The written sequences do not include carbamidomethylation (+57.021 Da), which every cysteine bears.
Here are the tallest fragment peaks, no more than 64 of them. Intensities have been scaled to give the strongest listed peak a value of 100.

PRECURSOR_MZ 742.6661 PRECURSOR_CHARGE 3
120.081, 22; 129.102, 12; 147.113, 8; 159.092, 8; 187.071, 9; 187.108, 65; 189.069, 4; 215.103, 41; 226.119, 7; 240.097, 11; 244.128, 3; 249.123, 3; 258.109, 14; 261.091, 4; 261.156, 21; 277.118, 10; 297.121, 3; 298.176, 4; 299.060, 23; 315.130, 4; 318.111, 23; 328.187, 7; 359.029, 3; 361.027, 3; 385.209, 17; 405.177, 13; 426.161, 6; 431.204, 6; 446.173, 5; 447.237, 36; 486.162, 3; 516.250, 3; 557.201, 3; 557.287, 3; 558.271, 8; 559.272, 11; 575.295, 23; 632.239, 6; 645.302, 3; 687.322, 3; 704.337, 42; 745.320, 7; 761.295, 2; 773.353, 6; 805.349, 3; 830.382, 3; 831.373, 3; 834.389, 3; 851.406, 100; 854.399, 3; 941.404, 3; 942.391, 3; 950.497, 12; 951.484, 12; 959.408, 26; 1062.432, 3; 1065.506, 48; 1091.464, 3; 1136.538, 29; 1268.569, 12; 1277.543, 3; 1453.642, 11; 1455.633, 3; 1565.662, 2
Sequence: DVLGMEQGEMADVFEQWNK (99%)
Mass error: -0.2 ppm
Bonds covered: 15 of 18
Protein: phosphogluconate dehydrogenase (NADP(+)-dependent, decarboxylating) (L7QVN5)
Location: 11-29
Taxon: Trichoplusia ni
Observed mass: 2224.976 Da
Labelled peaks:
851.406	y6
187.108	a2
1065.506	y8
704.337	y5
215.103	b2
447.237	y3
1136.538	y9
959.408	b9
318.111	internal-GME
575.295	y4
120.081	immonium F
261.156	y2
385.209	b4
258.109	internal-EQ
405.177	internal-FEQ
129.102	y1-H2O
1453.642	y12
240.097	internal-EQ-H2O
277.118	internal-FE
187.071	internal-GE
558.271	y4-NH3
159.092	immonium W
147.113	y1
328.187	b3
773.353	b7
446.173	internal-GMEQ
189.069	internal-GM
315.130	internal-EQG
261.091	internal-ME
516.250	b5
834.389	y6-NH3
297.121	internal-EQG-H2O
557.287	y4-H2O
942.391	b9-NH3
249.123	internal-FE-CO
244.128	y2-NH3
941.404	b9-H2O
830.382	b8

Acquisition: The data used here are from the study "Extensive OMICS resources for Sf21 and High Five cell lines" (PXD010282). The study's record names Spodoptera frugiperda and Trichoplusia ni. Conditions of this sample: strain: High Five; material: cells; extract: tryptic peptides, high pH reversed-phase prefractionated; method: MaxQuant Andromeda peak list, HCD FTMS. Proteolysis was carried out with trypsin. Note that fragments of known charge are reported as if singly charged.